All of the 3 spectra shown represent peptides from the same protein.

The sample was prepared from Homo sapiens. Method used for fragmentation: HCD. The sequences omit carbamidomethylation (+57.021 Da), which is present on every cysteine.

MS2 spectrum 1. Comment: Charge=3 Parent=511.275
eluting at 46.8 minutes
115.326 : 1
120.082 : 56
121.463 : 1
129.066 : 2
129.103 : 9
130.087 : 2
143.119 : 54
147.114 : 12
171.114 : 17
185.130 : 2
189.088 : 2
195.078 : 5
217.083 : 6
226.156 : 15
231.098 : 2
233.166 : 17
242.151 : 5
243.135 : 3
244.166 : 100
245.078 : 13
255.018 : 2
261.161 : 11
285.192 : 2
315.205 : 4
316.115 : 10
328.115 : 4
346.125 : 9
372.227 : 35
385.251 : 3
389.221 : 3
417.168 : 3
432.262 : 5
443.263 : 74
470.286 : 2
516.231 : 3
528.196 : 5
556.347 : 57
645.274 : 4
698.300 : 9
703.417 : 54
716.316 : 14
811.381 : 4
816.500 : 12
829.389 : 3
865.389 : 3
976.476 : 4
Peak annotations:
147.114	y1 +K
244.166	y2 +P
315.205	y3 +A
372.227	y4 +G
443.263	y5 +A
556.347	y6 +L
703.417	y7 +F
816.500	y8 +L
171.114	b2 +GL
516.231	b5 +ETD
645.274	b6 +E
716.316	b7 +A
829.389	b8 +L
976.476	b9 +F
129.103	y1-H2O
130.087	y1-NH3
226.156	y2-H2O
698.300	b7-H2O
811.381	b8-H2O
143.119	a2
129.066	int(AG)
185.130	int(AL)
189.088	int(TD-CO)
217.083	int(TD)
231.098	int(ET)
233.166	int(LF-CO)
242.151	int(LAG)
243.135	int(LE)
245.078	int(DE)
261.161	int(LF)
316.115	int(DEA)
328.115	int(ETD-H2O)
346.125	int(ETD)
389.221	int(FLAG)
120.082	imm F
Top candidate: GLETDEALFLAGAPK
Assignment confidence: confident
Other candidates: n/a

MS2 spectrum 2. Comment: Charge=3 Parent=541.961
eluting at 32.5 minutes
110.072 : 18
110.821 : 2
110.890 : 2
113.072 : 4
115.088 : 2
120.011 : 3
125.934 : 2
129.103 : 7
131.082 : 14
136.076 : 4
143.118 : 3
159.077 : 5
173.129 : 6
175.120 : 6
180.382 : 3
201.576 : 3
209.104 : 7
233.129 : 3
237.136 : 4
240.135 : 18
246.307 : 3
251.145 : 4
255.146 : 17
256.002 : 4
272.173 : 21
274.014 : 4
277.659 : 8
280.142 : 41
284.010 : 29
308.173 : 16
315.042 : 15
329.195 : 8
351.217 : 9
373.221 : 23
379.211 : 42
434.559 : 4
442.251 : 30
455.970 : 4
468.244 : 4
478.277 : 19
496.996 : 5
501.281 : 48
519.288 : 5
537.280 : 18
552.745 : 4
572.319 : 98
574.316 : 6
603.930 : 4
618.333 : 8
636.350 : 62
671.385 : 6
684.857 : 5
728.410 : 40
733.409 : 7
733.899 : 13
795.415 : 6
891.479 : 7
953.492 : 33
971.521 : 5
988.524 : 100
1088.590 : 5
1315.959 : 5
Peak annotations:
175.120	y1 +R
272.173	y2 +P
373.221	y3 +T
501.281	y4 +Q
251.145	y4(2+)
572.319	y5 +A
671.385	y6 +V
728.410	y7 +G
891.479	y8 +Y
988.524	y9 +P
159.077	b2 +GT
537.280	b6
636.350	b7 +V
733.409	b8 +P
953.492	b10 +YG
255.146	y2-NH3
277.659	y5-H2O(2+)
240.135	b3-H2O
618.333	b7-H2O
468.244	b10-H2O(2+)
131.082	a2
209.104	int(AH)
237.136	int(HV)
280.142	int(AAH)
308.173	int(AHV)
379.211	int(VAAH)
110.072	imm H
136.076	imm Y
Top candidate: GTVAAHVPYGVAQTPR
Assignment confidence: confident
Other candidates: n/a

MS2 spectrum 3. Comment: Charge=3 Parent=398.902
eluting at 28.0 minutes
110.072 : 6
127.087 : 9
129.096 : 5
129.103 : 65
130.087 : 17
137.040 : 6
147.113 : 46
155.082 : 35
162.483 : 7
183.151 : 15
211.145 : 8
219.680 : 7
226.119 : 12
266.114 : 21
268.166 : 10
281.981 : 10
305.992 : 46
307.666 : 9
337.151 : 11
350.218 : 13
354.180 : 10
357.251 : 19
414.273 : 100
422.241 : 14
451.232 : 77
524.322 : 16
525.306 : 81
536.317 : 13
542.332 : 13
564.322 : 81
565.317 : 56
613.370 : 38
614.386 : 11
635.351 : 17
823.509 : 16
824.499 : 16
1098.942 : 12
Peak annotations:
147.113	y1 +K
357.251	y3 +PL
414.273	y4 +G
542.332	y5 +Q
613.370	y6 +A
823.509	y8 +PL
129.103	y1-H2O
130.087	y1-NH3
525.306	y5-NH3
354.180	b3-H2O
451.232	b4-H2O
226.119	b4-H2O(2+)
564.322	b5-H2O
635.351	b6-H2O
127.087	int(GP-CO)
155.082	int(GP)
183.151	int(PL-CO)
211.145	int(PL)
268.166	int(GPL)
Top candidate: ENKPLAQGPLK
Assignment confidence: confident
Other candidates: n/a

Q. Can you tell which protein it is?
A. Cytosolic 5'-nucleotidase 1A (NT5C1A, Q9BXI3).

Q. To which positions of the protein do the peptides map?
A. ENKPLAQGPLK (241-251), GLETDEALFLAGAPK (300-314), GTVAAHVPYGVAQTPR (341-356).

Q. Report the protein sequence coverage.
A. Of 368 residues, they cover 42 (11%).